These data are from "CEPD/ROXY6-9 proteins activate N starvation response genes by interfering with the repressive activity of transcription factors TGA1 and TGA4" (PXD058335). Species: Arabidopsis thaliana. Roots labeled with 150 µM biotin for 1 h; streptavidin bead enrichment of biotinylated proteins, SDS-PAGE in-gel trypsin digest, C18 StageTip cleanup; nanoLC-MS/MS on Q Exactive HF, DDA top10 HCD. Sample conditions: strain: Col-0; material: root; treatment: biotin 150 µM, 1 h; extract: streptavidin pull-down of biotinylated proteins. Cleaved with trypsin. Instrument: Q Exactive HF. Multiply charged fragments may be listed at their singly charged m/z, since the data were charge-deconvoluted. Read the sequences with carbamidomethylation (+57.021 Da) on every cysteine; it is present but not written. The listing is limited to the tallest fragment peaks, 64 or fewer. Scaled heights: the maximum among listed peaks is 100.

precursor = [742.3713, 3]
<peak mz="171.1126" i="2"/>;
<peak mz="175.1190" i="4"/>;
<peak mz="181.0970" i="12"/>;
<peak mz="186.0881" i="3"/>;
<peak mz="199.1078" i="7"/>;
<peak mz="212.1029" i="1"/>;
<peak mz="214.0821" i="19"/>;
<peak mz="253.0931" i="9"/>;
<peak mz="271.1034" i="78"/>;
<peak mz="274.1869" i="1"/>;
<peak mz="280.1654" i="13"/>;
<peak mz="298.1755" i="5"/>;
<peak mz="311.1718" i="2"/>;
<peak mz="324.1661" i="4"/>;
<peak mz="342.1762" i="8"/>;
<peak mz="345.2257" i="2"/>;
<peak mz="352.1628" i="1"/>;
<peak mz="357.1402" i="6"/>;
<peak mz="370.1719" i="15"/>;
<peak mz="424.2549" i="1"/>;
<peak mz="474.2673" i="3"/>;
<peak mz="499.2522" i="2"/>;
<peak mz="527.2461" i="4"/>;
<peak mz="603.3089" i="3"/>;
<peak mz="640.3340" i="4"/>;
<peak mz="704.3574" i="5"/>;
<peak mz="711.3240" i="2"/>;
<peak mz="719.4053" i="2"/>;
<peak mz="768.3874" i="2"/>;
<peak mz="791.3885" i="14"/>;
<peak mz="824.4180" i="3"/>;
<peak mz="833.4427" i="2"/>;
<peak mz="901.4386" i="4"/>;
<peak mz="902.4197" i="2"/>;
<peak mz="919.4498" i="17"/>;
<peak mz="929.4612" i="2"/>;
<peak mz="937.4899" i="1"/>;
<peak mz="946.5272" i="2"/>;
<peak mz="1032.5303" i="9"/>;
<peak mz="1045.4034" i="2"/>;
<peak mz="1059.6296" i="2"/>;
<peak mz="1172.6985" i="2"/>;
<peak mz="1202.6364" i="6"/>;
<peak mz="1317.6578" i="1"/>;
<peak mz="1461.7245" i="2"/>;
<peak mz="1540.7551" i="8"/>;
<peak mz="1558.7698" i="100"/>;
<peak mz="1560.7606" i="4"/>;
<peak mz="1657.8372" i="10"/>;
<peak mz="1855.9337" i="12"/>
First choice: (fo)-NAGVPTVPGSDGLLQSTEEAVR (confidence 90%)
Mass error: -2.3 ppm
Bonds covered: 17 of 21
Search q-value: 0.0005
Neutral mass: 2224.092 Da
Order not shown by the fragments: N1-A2, P5-T6, G9-S10, G12-L13
Peak labels: 175.1190 y1, 274.1869 y2, 345.2257 y3, 474.2673 y4, 603.3089 y5, 704.3574 y6, 791.3885 y7, 919.4498 y8, 1032.5303 y9, 1202.6364 y11, 1317.6578 y12, 1461.7245 y14, 1558.7698 y15, 1657.8372 y16, 1855.9337 y18, 214.0821 b2, 271.1034 b3, 370.1719 b4, 901.4386 y8-H2O, 902.4197 y8-NH3, 1540.7551 y15-H2O, 253.0931 b3-H2O, 352.1628 b4-H2O, 186.0881 a2, 342.1762 a4, 171.1126 int(GL), 181.0970 int(PT-H2O), 199.1078 int(PT), 280.1654 int(VPT-H2O), 298.1755 int(VPT), 357.1402 int(PGSD), 527.2461 int(PGSDGL)